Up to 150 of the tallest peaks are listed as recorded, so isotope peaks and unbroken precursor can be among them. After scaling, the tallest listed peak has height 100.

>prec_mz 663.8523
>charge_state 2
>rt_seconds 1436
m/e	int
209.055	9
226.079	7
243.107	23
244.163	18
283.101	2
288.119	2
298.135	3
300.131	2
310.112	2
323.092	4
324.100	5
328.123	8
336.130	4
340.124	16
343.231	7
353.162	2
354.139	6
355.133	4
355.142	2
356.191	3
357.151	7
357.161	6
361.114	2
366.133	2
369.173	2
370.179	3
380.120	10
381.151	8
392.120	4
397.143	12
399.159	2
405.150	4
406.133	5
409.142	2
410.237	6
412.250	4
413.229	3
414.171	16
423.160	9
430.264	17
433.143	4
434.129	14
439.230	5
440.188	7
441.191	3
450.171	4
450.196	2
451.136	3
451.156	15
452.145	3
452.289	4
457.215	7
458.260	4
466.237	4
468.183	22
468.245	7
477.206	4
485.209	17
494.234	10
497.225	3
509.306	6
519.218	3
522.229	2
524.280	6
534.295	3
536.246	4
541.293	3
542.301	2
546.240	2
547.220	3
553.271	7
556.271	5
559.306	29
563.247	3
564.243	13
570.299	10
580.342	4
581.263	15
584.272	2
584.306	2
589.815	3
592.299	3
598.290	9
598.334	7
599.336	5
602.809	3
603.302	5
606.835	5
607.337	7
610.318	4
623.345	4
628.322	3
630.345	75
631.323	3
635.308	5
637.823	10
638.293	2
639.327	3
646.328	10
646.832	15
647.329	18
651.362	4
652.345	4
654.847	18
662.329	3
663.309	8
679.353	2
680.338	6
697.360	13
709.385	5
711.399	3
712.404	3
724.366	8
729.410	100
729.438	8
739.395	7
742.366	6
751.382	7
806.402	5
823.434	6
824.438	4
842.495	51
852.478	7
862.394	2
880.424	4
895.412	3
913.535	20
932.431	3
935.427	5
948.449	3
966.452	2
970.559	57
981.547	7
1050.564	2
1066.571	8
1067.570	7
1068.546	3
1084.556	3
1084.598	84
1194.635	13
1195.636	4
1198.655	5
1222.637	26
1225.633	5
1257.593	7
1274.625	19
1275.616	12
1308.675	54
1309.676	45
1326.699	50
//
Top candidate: NQNGAIVAQ[Deamidated]SVPK (very strong, 99%)
Elemental formula: C56H95N17O20 | Error: -2.9 ppm | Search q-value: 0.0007 | Taxon: Caulobacter vibrioides | Measured neutral mass: 1325.690 Da | Order not shown by the fragments: P12-K13
Matched peaks: 244.163 y2, 343.231 y3, 430.264 y4, 559.306 y5, 630.345 y6, 729.410 y7, 842.495 y8, 913.535 y9, 970.559 y10, 1084.598 y11, 606.835 y12^2, 243.107 b2, 357.151 b3, 414.171 b4, 485.209 b5, 598.290 b6, 697.360 b7, 412.250 y4-H2O, 541.293 y5-H2O, 711.399 y7-H2O, 1066.571 y11-H2O, 534.295 y11-NH3^2, 1194.635 y12-H2O, 226.079 b2-NH3, 340.124 b3-NH3, 397.143 b4-NH3, 468.183 b5-NH3, 581.263 b6-NH3, 679.353 b7-H2O, 680.338 b7-NH3, 880.424 b9-NH3, 966.452 b10-H2O, 457.215 a5, 570.299 a6, 654.847 precursor-H2O^2, 1326.699 precursor, 288.119 int(AQ[Deamidated]S), 300.131 int(QNG), 356.191 int(NGAI), 607.337 y12^2 13C, 1067.570 y11-H2O 13C, 1195.636 y12-H2O 13C

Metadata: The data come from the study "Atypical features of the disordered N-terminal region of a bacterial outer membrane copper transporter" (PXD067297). The origin of the sample is Caulobacter vibrioides NA1000. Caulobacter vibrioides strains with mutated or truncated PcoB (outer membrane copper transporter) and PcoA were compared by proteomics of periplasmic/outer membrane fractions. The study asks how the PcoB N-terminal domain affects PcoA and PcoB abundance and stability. The sample: strain: NA1000; medium: PYE. The proteins underwent trypsin digestion. Source instrument: timsTOF Pro.